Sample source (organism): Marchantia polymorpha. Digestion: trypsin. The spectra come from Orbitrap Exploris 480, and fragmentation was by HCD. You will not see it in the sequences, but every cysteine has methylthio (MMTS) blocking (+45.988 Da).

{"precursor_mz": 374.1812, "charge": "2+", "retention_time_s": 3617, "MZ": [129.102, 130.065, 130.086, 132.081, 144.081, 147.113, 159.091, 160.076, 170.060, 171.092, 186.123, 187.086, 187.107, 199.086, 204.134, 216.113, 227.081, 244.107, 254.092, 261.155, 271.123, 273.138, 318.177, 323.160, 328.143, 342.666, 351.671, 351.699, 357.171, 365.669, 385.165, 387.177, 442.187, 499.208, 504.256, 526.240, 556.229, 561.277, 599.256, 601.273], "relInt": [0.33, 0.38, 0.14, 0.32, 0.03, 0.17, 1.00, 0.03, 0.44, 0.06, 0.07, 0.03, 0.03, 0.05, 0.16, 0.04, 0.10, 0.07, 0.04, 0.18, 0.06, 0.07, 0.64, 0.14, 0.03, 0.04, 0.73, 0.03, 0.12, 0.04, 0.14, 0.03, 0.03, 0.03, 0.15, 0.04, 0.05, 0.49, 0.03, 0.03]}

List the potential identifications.
1. WGWGGGK - secure, 99%

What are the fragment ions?
m/z 147.113: y1 +K
m/z 204.134: y2 +G
m/z 261.155: y3 +G
m/z 318.177: y4 +G
m/z 504.256: y5 +W
m/z 561.277: y6 +G
m/z 244.107: b2 +WG
m/z 129.102: y1-H2O
m/z 130.086: y1-NH3
m/z 186.123: y2-H2O
m/z 187.107: y2-NH3
m/z 216.113: a2
m/z 365.669: p-NH3++
m/z 159.091: immonium W

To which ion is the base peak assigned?
The peak at m/z 159.091 is immonium W: the immonium ion of tryptophan.

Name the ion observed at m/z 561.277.
The peak at m/z 561.277 is assigned to y6, which represents the last 6 residues (GWGGGK), charge 1+.

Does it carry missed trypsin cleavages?
Missed sites: 0.